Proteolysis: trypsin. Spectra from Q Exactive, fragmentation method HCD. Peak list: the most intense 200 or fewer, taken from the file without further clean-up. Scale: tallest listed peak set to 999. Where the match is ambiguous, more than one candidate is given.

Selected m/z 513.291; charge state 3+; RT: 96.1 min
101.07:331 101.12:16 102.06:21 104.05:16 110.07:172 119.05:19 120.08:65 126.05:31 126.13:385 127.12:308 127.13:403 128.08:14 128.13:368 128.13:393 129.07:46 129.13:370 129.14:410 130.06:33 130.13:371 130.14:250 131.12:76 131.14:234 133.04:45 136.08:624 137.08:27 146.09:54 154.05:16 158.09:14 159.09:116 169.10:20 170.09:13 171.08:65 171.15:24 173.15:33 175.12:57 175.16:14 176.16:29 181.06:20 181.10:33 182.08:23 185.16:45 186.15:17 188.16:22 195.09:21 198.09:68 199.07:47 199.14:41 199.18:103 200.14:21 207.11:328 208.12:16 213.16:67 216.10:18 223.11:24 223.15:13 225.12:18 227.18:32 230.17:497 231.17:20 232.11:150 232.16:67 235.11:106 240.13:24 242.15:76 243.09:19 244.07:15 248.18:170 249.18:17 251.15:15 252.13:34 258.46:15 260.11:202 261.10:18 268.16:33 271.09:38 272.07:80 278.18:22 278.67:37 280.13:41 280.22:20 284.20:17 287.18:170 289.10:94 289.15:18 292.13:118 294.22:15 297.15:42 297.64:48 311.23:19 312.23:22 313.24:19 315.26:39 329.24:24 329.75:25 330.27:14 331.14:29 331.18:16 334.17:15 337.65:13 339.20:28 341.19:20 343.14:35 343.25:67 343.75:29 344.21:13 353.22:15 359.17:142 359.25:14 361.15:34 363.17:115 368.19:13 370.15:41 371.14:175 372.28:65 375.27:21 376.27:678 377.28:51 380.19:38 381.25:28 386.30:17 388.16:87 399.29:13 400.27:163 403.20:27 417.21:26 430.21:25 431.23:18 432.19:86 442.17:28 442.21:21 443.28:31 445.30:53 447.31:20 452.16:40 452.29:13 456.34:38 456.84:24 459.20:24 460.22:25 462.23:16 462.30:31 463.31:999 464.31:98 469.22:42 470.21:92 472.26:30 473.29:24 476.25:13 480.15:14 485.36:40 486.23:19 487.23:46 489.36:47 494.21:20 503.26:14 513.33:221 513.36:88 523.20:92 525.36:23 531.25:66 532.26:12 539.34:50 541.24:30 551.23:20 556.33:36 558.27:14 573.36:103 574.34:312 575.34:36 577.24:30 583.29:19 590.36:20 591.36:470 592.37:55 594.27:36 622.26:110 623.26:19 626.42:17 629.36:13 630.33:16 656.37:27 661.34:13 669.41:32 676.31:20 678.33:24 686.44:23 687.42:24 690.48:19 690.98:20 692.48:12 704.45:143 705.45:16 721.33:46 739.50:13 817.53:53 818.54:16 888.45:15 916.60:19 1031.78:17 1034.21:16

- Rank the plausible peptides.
  - AYQC[Carbamidomethyl]VVLLQSK[TMT6plex], probability 99%

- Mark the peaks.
  101.07 → immonium Q
126.13 → tag reporter
127.12 → tag reporter
127.13 → tag reporter
128.13 → tag reporter
128.13 → tag reporter
129.13 → tag reporter
129.14 → tag reporter
130.13 → tag reporter
130.14 → tag reporter
131.14 → tag reporter
133.04 → immonium C(cam)
136.08 → immonium Y
137.08 → immonium Y 13C
171.15 → internal VV-CO
185.16 → internal VL-CO
198.09 → internal QS-H2O
199.14 → internal VV
199.18 → internal LL-CO
207.11 → a2
208.12 → a2 13C
213.16 → internal VL
216.10 → internal QS
223.15 → y2-H2O++
227.18 → internal LL
230.17 → whole tag
231.17 → whole tag 13C
232.11 → internal C[Carbamidomethyl]V-CO
232.16 → y2++
235.11 → b2
242.15 → internal LQ
260.11 → internal C[Carbamidomethyl]V
261.10 → internal QC[Carbamidomethyl]-CO
287.18 → y3-H2O++
289.10 → internal QC[Carbamidomethyl]
292.13 → internal YQ
312.23 → internal VVL
344.21 → y4-NH3++
359.17 → internal C[Carbamidomethyl]VV
359.25 → y1-NH3
363.17 → b3
376.27 → y1
377.28 → y1 13C
388.16 → internal QC[Carbamidomethyl]V
445.30 → y2-H2O
452.16 → internal YQC[Carbamidomethyl]
463.31 → y2
464.31 → y2 13C
472.26 → internal C[Carbamidomethyl]VVL
487.23 → internal QC[Carbamidomethyl]VV
523.20 → b4
551.23 → internal YQC[Carbamidomethyl]V
573.36 → y3-H2O
574.34 → y3-NH3
575.34 → y3-NH3 13C
591.36 → y3
592.37 → y3 13C
594.27 → a5
622.26 → b5
623.26 → b5 13C
686.44 → y4-H2O
687.42 → y4-NH3
704.45 → y4
705.45 → y4 13C
721.33 → b6
817.53 → y5
818.54 → y5 13C
916.60 → y6

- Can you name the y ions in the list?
  y1, y2, y3, y4, y5 and y6.